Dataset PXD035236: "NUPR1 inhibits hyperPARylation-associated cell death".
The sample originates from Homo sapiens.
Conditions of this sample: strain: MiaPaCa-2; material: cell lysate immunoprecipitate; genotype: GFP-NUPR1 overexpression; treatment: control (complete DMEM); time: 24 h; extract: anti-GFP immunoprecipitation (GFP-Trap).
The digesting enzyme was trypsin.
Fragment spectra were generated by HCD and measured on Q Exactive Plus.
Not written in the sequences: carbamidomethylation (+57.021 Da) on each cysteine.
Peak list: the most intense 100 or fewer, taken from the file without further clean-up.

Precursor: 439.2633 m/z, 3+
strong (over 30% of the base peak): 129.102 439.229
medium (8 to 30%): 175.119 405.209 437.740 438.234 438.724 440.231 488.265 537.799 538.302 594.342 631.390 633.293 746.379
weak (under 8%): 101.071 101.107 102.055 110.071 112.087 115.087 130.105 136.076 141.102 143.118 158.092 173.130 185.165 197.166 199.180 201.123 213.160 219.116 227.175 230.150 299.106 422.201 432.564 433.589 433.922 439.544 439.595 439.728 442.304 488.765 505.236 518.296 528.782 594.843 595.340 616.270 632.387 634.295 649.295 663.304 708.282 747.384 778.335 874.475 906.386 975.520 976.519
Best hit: KLVTKLQNSER
Assignment confidence: probable
Alternative assignments: none
PTMs: none
Calculated monoisotopic mass: 1314.7619 Da
Error: +4.6 ppm
Share of listed intensity explained: 34%
Cleavages seen: 8 of 10
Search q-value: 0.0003
From protein: Nuclear protein 1 (NUPR1, O60356)
Residues: 65-75
Protein's organism: Homo sapiens
Precursor neutral mass: 1314.768 Da
Order not shown by the fragments: N8-E10
Identified fragments:
ion	m/z
imm Q	101.071
a1	101.107
imm E	102.055
imm R-NH3	112.087
y1-NH3	158.092
y1	175.119
p-NH3+++	433.589
p-NH3+++ isotope	433.922
b4	442.304
y8++	488.265
y8++ isotope	488.765
y4	505.236
y9++	537.799
y9++ isotope	538.302
y10++	594.342
y10++ isotope	594.843
y10++ 2nd isotope	595.340
y5-NH3	616.270
y5	633.293
y5 isotope	634.295
y6	746.379
y6 isotope	747.384
y7	874.475
y8	975.520
y8 isotope	976.519